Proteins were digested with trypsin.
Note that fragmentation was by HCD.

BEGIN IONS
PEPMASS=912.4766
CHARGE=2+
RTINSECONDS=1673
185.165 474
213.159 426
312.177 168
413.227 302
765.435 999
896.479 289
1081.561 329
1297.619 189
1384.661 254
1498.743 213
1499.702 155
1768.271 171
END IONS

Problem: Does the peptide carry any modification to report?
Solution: None.

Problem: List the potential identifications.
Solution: VIINSTDNAMPGVVTHR
Certainty: almost certain, 99%
Alternatives: nothing close

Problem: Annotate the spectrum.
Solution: a2 185.165, b2 213.159, y2 312.177, y3 413.227, y7 765.435, y8 896.479, y10 1081.561, y12 1297.619, y13 1384.661

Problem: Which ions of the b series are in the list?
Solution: b2.

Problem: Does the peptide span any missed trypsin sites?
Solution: Missed cleavages: none.

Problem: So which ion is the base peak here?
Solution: Ion y7 is the peak at m/z 765.435: the last 7 residues (PGVVTHR), charge 1+.